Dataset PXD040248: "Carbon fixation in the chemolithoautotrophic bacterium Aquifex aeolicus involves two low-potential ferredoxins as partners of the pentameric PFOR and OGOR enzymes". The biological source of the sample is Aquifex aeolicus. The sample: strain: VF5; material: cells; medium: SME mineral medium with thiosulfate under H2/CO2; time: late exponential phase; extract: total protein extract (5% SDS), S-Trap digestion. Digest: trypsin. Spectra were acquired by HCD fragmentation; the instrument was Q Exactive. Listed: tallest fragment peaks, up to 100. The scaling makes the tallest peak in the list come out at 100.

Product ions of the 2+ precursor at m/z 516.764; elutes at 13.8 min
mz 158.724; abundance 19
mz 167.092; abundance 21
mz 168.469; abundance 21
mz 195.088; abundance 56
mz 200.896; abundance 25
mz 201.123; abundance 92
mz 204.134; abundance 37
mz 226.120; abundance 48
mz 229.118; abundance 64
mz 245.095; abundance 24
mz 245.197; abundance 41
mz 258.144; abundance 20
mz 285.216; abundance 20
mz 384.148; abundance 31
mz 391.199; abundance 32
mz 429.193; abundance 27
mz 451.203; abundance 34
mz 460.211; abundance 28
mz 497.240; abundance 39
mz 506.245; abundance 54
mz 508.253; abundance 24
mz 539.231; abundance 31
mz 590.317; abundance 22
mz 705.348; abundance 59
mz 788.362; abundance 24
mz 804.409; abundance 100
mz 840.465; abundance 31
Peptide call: VEVDEKEGK, 99%
Explained intensity: 39%
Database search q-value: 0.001
Species: Aquifex aeolicus
Observed mass: 1031.513 Da
Peaks accounted for: 204.13 -> y_2 +GK | 590.32 -> y_5 +EKE | 705.35 -> y_6 +D | 804.41 -> y_7 +V | 229.12 -> b_2 +VE | 201.12 -> a_2 | 508.25 -> parent-NH3(2+)